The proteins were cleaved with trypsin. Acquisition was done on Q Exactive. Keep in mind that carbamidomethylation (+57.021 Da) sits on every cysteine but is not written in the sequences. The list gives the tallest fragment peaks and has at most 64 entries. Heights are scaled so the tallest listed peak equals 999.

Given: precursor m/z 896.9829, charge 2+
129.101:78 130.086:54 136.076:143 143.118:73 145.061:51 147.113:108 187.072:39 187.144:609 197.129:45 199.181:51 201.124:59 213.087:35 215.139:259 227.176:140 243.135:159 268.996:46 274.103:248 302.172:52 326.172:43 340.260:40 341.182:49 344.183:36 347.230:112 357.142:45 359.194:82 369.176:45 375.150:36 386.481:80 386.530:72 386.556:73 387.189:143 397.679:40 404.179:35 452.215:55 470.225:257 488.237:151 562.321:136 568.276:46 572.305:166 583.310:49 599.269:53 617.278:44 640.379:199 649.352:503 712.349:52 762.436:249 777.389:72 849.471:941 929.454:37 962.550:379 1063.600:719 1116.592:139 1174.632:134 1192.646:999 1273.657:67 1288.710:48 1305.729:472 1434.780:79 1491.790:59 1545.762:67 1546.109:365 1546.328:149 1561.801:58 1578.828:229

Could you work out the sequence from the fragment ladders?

The 2+ precursor at m/z 896.9829 corresponds to a neutral mass of 1791.951 Da.

From a start of water plus a proton (19.018), the y ions read from the C-terminal end:
y1 147.113: +128.095 = K
y3 347.230: +200.117 = a gap (could be L/I + S, or T + V, in either order)
y5 562.321: +215.091 = a gap (could be N + T, or Q + S, in either order)
y6 649.352: +87.031 = S
y7 762.436: +113.084 = L/I
y8 849.471: +87.035 = S
y9 962.550: +113.079 = L/I
y10 1063.600: +101.050 = T
y11 1192.646: +129.046 = E
y12 1305.729: +113.083 = L/I
y13 1434.780: +129.051 = E
y14 1491.790: +57.010 = G
y15 1578.828: +87.038 = S
The gap from the last y ion to the whole peptide (MH+) is 214.13, which corresponds to a gap (could be L/I + T, in either order)

The b ladder begins at 1.007 (a proton) and is read from the N-terminus:
b2 215.139: +214.132 = a gap (could be L/I + T, in either order)
b3 302.172: +87.033 = S
b4 359.194: +57.022 = G
b5 488.237: +129.043 = E

The steps fix [214.132 Da]SGELETLSLS[215.091 Da][200.117 Da]K, where a mass stands for residues that they leave open. L is written for L/I.

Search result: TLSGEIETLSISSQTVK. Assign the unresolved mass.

- TL: calculated 214.132, observed 214.132
- SQ: calculated 215.091, observed 215.091
- TV: calculated 200.116, observed 200.117
Whole peptide: calculated 1791.947 Da, measured 1791.951.

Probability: 0.99
Peak assignments: 129.101 y1-H2O | 130.086 y1-NH3 | 145.061 int SG | 147.113 y1 | 187.072 int GE | 187.144 a2 | 197.129 b2-H2O | 201.124 int LS | 215.139 b2 | 243.135 int EI | 274.103 int SGE | 302.172 b3 | 326.172 int IET-H2O | 341.182 b4-H2O | 344.183 int IET | 347.230 y3 | 359.194 b4 | 387.189 int LSGE | 404.179 int SSQT | 470.225 b5-H2O | 488.237 b5 | 562.321 y5 | 583.310 b6-H2O | 649.352 y6 | 712.349 b7-H2O | 762.436 y7 | 849.471 y8 | 962.550 y9 | 1063.600 y10 | 1174.632 y11-H2O | 1192.646 y11 | 1288.710 y12-NH3 | 1305.729 y12 | 1434.780 y13 | 1491.790 y14 | 1561.801 y15-NH3 | 1578.828 y15